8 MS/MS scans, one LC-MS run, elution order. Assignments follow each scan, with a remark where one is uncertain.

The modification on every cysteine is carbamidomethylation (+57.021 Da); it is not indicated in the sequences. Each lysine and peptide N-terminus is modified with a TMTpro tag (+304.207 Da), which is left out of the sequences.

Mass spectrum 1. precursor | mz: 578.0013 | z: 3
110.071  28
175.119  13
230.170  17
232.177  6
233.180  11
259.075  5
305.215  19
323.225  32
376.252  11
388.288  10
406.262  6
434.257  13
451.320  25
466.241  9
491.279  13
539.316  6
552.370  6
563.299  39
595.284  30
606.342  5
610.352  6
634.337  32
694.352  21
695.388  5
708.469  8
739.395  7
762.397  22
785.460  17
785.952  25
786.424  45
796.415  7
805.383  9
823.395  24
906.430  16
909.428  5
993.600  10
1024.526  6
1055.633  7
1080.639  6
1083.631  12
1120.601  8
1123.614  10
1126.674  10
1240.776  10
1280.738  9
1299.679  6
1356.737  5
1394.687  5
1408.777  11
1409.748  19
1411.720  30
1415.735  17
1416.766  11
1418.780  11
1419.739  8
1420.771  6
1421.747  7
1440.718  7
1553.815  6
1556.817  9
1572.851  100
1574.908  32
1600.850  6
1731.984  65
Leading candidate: AYAEGIN[+0.9840]RTK
Confidence: 90%
Explained peaks:
305.215 whole tag
376.252 b1
451.320 y1
539.316 b2
552.370 y2
610.352 b3
708.469 y3
739.395 b4
796.415 b5
993.600 y6
1024.526 b7
1356.737 y9
1731.984 p

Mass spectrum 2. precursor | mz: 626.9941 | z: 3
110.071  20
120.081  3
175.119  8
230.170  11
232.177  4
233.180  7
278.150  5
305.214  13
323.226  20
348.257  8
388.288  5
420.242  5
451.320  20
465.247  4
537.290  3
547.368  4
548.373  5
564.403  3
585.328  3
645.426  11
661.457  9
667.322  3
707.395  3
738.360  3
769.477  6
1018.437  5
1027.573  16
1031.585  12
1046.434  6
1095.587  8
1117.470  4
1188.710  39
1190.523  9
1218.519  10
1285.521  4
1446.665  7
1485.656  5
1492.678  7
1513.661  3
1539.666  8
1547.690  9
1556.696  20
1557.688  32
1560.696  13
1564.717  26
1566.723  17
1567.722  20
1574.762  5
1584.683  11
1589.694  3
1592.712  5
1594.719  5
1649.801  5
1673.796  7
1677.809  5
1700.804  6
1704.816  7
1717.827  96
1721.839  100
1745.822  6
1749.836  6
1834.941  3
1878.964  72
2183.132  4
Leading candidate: CGVCNEATPIK with a sodium ion in place of a proton (+21.982 Da) (unlocalised)
Confidence: 40%
Explained peaks:
305.214 whole tag
451.320 y1
465.247 b1
564.403 y2
661.457 y3
1018.437 a6
1046.434 b6
1117.470 b7
1190.523 a8
1218.519 b8
1878.964 p

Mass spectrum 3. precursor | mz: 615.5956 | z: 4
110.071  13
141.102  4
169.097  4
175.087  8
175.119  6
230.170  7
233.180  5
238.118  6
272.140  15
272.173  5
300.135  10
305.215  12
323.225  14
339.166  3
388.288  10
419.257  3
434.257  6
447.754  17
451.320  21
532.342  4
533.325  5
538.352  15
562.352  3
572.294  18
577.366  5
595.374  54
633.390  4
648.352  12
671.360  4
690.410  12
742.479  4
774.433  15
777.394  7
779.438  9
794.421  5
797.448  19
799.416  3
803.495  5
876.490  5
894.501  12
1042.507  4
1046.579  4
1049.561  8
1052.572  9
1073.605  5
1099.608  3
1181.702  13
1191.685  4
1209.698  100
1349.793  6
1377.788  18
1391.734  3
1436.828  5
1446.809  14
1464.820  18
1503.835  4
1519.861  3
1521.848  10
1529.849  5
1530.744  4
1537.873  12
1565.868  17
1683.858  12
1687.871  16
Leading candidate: EVDEKPASTPW[+15.9949]GSK
Confidence: 75%
Explained peaks:
141.102 int PA-CO
169.097 int PA
272.140 int PW[+15.9949]-CO
300.135 int PW[+15.9949]
305.215 whole tag
434.257 b1
447.754 y5++
451.320 y1
533.325 b2
538.352 y2
562.352 int EK
577.366 y3-H2O
595.374 y3
648.352 b3
774.433 b9-H2O++
777.394 b4
779.438 y4-H2O
797.448 y4
876.490 y5-H2O
894.501 y5
1181.702 a5
1191.685 b5-H2O
1209.698 b5
1349.793 a7
1377.788 b7
1436.828 a8
1446.809 b8-H2O
1464.820 b8
1537.873 a9
1565.868 b9

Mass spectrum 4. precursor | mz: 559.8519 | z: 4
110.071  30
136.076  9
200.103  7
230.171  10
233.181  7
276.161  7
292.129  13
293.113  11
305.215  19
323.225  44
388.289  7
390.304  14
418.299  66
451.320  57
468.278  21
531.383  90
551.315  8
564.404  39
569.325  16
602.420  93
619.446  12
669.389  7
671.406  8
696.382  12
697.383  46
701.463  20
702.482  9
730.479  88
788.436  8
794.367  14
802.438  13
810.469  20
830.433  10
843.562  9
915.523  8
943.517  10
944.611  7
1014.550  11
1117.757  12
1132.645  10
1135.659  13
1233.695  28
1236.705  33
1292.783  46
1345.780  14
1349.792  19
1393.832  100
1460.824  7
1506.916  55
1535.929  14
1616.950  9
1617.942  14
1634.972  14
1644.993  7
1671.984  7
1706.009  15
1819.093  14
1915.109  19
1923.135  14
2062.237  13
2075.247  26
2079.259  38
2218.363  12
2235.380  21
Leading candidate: LLAAGEKQSLS[-18.0106]PK
Confidence: 40%
Could also be: LLAAGEKQS[-18.0106]LSPK [30%]; LLAAGE[-18.0106]KQSLSPK [15%]
The peaks do not settle the modification site.
Explained peaks for the first candidate:
200.103 int AAG
305.215 whole tag
390.304 a1
418.299 b1
451.320 y1
531.383 b2
602.420 b3
702.482 a5
730.479 b5
1506.916 b9
1616.950 y10-H2O
1617.942 y10-NH3
1634.972 y10
1671.984 b11-NH3
1706.009 y11
1819.093 y12

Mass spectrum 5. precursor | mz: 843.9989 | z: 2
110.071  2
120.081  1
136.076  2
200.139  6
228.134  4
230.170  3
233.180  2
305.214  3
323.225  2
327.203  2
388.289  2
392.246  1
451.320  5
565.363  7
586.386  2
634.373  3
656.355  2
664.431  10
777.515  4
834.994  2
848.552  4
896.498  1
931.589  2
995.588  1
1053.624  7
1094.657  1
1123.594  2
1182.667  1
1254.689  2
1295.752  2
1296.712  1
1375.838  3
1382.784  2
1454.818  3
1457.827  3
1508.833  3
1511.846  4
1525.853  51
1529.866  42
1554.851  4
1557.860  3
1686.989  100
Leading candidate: DVSVPVAEIK with a sodium ion in place of a proton (+21.982 Da) (unlocalised)
Confidence: 25%
Could also be: SSRRMLSNK [25%]
The fragments do not clearly separate these candidates.
Explained peaks for the first candidate:
305.214 whole tag
392.246 a1
451.320 y1
634.373 y9++
834.994 p-H2O++
1123.594 b8
1686.989 p

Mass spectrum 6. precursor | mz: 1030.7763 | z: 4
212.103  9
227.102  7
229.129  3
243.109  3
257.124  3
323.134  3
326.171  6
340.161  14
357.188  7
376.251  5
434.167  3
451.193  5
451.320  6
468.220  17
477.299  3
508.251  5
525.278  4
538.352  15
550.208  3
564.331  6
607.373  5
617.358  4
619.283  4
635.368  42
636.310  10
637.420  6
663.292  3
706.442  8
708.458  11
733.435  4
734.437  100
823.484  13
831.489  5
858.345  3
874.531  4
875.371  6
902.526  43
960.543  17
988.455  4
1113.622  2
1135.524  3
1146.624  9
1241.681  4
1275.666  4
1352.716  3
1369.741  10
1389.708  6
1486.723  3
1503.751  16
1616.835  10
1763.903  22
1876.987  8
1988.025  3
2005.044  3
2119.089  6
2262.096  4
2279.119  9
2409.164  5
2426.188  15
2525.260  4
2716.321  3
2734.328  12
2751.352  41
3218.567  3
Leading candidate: ATSAVPAPNQQPEVFCNQIFINNEWHDAVSK
Confidence: 99%
Protein: Aldehyde dehydrogenase, mitochondrial (Aldh2, P11884)
Termini: one end was not made by the enzyme
Explained peaks:
212.103 int PN
227.102 int PE
229.129 int QQ-CO
243.109 int NQ
257.124 int QQ
326.171 int PEV
340.161 int PNQ
376.251 b1
451.320 y1
468.220 int PNQQ
477.299 b2
508.251 int PAPNQ
538.352 y2
550.208 int FCNQ
564.331 b3
607.373 a4
617.358 b4-H2O
635.368 b4
636.310 int PAPNQQ
637.420 y3
706.442 a5
708.458 y4
734.437 b5
823.484 y5
831.489 b6
874.531 a7
902.526 b7
960.543 y6
1113.622 b9
1146.624 y7
1241.681 b10
1275.666 y8
1352.716 b11-NH3
1369.741 b11
1389.708 y9
1486.723 y10-NH3
1503.751 y10
1616.835 y11
1763.903 y12
1876.987 y13
1988.025 y14-NH3
2005.044 y14
2119.089 y15
2262.096 y16-NH3
2279.119 y16
2409.164 y17-NH3
2426.188 y17
2525.260 y18
2734.328 y20-NH3
2751.352 y20
3218.567 y24

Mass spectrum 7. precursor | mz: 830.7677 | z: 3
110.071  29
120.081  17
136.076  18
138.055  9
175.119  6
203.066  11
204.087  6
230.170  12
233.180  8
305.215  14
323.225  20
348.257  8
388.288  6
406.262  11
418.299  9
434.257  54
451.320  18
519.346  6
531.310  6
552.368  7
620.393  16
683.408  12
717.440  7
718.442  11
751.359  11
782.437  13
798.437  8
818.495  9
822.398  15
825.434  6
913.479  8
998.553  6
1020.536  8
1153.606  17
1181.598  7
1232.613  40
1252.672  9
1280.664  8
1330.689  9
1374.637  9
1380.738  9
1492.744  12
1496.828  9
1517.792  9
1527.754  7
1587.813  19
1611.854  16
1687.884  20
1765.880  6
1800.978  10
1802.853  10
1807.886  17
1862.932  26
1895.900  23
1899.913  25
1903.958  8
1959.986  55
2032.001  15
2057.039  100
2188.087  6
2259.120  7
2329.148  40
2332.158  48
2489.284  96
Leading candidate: EPPPGMFVVPDTVDMTK, carrying a sodium ion in place of a proton (+21.982 Da) at an undetermined site
Confidence: 90%
Protein: Ubiquitin-conjugating enzyme E2 Z (Ube2z, Q3B7D1)
Explained peaks:
120.081 imm. F
305.215 whole tag
406.262 a1
434.257 b1
451.320 y1
531.310 b2
552.368 y2
683.408 y3
782.437 b5
798.437 y4
913.479 b6
998.553 y6
1232.613 y8
1492.744 b11
1765.880 y13
1807.886 b14
1862.932 y14
1959.986 y15
2057.039 y16

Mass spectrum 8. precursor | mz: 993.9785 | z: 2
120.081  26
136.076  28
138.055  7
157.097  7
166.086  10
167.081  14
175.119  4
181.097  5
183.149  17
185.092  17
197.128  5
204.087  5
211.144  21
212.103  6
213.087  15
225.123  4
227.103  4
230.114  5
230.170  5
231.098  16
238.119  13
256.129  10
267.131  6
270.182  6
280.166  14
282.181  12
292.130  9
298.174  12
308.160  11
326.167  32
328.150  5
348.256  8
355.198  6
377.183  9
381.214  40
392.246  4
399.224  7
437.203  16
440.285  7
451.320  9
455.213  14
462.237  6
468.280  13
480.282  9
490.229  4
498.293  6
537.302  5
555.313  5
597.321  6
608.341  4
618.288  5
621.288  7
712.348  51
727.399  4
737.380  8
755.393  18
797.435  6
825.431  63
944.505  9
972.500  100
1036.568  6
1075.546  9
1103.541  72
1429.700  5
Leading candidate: YEDIFMPSAAYQTF
Confidence: 99%
Termini: one end was not made by the enzyme
Explained peaks:
120.081 imm. F
136.076 imm. Y
157.097 int PS-CO
166.086 y1
167.081 int PS-H2O
185.092 int PS
212.103 int QT-H2O
230.114 int QT
238.119 int PSA-H2O
256.129 int PSA
267.131 y2
292.130 int YQ
377.183 y3-H2O
440.285 a1
468.280 b1
490.229 int PSAAY
597.321 b2
618.288 int PSAAYQ
712.348 b3
797.435 a4
825.431 b4
944.505 a5
972.500 b5
1075.546 a6
1103.541 b6
1429.700 b10

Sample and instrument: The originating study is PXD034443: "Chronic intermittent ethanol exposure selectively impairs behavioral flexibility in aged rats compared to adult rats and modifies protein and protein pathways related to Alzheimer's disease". The sample analysed here came from Rattus norvegicus. Sample conditions: material: hippocampus; time: aged (70 weeks old at start); tmt mix: ethanol gavage and water gavage rats; fraction: 1. Proteolysis was carried out with trypsin. Run on Q Exactive HF.